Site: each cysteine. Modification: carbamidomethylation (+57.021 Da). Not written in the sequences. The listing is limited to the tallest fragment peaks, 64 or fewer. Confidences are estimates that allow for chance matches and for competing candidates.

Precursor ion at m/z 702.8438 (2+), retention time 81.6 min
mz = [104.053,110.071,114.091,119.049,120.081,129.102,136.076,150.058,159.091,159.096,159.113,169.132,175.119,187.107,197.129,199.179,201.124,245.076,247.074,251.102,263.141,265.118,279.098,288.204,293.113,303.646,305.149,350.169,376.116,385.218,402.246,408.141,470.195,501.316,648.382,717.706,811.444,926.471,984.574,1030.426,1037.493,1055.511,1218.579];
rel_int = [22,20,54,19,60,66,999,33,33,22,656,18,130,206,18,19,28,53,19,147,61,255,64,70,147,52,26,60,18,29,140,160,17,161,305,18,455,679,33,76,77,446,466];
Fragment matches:
175.119 → y1 +R
288.204 → y2 +I
402.246 → y3 +N
501.316 → y4 +V
648.382 → y5 +F
811.444 → y6 +Y
926.471 → y7 +D
1055.511 → y8 +E
1218.579 → y9 +Y
187.107 → b2 +SV
350.169 → b3 +Y
385.218 → y3-NH3
1037.493 → y8-H2O
159.113 → a2
245.076 → ED internal
251.102 → DY-CO internal
263.141 → VY internal
265.118 → YE-CO internal
279.098 → DY internal
293.113 → YE internal
408.141 → YED internal
120.081 → imm. F
136.076 → imm. Y
Candidates, best first:
1. SVYEDYFVNIR 99%
Mods: none
Calculated mass: 1403.6721 Da
Precursor mass error: +0.7 ppm
Matched intensity: 90%
Observed mass: 1403.673 Da

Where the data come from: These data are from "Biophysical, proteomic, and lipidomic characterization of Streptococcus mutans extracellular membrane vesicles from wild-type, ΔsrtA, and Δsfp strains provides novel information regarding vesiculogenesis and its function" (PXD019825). The biological source of the sample is Streptococcus mutans serotype C. Sample details: material: cytoplasmic membrane; medium: Terleckyj defined medium; genotype: sfp deletion. Protease used: trypsin. Tandem mass spectra were obtained on Q Exactive HF.